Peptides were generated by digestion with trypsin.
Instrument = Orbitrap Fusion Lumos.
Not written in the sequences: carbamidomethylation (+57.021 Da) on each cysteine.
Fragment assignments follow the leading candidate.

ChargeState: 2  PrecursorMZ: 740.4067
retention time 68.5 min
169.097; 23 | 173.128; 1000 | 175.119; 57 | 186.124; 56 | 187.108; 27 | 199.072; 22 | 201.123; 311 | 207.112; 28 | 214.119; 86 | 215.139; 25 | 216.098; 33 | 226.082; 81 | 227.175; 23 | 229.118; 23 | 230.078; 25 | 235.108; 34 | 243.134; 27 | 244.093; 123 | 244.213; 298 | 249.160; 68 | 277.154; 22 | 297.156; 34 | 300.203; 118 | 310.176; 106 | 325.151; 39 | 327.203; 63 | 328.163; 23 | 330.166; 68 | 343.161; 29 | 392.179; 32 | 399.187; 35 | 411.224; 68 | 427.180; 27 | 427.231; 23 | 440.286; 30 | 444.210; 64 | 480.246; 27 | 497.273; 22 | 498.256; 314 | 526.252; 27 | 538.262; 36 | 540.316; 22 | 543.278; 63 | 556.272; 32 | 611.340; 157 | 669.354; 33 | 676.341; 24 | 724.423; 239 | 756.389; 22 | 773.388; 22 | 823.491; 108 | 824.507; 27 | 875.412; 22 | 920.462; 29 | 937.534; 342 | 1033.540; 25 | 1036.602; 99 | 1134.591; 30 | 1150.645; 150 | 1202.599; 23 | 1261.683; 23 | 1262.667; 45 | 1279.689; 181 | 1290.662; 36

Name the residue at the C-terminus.
Lysine, i.e. K.

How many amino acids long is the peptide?
Residues: 13.

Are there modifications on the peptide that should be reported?
The answer is no.

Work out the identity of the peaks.
310.176	y2 +YK
411.224	y3 +T
498.256	y4 +S
611.340	y5 +I
724.423	y6 +L
823.491	y7 +V
937.534	y8 +N
1036.602	y9 +V
1150.645	y10 +N
1279.689	y11 +E
201.123	b2 +SI
330.166	b3 +E
444.210	b4 +N
543.278	b5 +V
756.389	b7 +NV
480.246	y4-H2O
1261.683	y11-H2O
1262.667	y11-NH3
427.180	b4-NH3
526.252	b5-NH3
173.128	a2
186.124	int. NV-CO
214.119	int. NV
215.139	int. IE-CO
216.098	int. EN-CO
226.082	int. EN-H2O
227.175	int. LI
243.134	int. IE
244.093	int. EN
325.151	int. ENV-H2O
327.203	int. NVL
328.163	int. NVN
343.161	int. ENV
427.231	int. NVNV
440.286	int. NVLI

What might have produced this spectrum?
SIENVNVLISTYK
Reliability: firm, 99%
Probable co-eluting peptide: DNYM(ox)IGLQHTIFGEGNLQR (3+, m/z 741.36): y1 175.119, b2 230.078, y7 773.388, y8 920.462, y9 1033.540, y10 1134.591